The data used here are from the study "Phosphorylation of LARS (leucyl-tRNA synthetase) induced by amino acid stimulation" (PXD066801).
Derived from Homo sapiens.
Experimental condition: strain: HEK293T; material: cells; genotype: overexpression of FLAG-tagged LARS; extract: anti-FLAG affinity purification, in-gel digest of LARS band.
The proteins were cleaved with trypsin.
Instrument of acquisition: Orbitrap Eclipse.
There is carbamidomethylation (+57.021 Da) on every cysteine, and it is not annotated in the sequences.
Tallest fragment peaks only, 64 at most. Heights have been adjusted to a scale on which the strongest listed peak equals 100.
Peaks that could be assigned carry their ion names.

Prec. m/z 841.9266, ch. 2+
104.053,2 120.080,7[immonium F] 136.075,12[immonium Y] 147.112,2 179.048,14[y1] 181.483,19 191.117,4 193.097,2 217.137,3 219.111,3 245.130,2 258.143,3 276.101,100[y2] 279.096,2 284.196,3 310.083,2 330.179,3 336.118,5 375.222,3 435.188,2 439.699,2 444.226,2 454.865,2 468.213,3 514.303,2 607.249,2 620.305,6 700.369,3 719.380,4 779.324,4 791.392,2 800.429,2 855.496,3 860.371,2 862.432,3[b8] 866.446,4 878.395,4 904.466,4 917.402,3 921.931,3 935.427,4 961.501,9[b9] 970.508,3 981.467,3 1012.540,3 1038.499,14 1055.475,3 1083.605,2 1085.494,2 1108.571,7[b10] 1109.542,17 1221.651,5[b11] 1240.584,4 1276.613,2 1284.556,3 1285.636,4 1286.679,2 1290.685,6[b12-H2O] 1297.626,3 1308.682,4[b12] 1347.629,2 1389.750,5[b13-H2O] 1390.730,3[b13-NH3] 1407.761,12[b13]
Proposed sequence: GLYGIKDDVFLSVPC - 99%
Modified residues: only the fixed ones; Formula: C77H119N17O23S; Theoretical neutral mass: 1681.8385 Da; Precursor error: +0.1 ppm; Bonds covered: 7 of 14; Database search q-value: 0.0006; Source protein: L-lactate dehydrogenase A chain (LDHA, P00338); Protein positions: 279-293; Taxon: Homo sapiens; Neutral mass: 1681.839 Da; Peptide ends: one end was not made by the enzyme; Stretches of unproven order: G1-D8